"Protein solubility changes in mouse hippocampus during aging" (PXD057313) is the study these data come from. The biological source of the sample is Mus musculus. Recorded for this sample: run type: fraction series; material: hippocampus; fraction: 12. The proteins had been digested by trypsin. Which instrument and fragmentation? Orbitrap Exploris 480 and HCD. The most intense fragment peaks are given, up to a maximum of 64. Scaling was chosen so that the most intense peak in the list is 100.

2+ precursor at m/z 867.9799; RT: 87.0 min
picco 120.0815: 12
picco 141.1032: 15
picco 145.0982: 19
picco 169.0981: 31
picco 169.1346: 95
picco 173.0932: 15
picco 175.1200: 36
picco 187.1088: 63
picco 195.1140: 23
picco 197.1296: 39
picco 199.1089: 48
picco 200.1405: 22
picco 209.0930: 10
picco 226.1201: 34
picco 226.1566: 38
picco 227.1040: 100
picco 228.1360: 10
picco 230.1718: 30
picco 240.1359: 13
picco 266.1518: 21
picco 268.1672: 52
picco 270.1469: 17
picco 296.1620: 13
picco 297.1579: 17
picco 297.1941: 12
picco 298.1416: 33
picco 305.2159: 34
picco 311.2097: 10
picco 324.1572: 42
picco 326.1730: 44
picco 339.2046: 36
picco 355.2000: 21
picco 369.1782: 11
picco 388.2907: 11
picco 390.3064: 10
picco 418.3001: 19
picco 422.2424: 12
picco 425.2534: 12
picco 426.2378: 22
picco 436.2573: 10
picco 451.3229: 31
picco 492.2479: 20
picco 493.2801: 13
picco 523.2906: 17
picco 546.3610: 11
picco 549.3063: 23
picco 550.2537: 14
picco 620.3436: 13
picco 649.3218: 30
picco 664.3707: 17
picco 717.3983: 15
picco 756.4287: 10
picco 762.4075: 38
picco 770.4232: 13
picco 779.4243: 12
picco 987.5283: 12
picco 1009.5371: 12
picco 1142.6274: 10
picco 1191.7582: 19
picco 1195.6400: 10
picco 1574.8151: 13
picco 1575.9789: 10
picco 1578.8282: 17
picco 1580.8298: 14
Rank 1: [TMTpro]-LMQSSQSMSK[TMTpro] (very likely)
Elemental formula: C60[13C]14H129N15[15N]4O23S2 | Calculated monoisotopic mass: 1733.9301 Da | Error: +8.7 ppm | Intensity explained: 7% | Bond coverage: 3 of 9 | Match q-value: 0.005 | Source protein: Attractin (Atrn, Q9WU60) | Position in protein: 840-849 | Observed mass: 1733.945 Da | Order not fixed by the main ion series: M2-Q6, S7-S9
Identified fragments: 305.2159 -> tag ion, 390.3064 -> a(1)+, 418.3001 -> b(1)+, 451.3229 -> y(1)+, 756.4287 -> y(4)+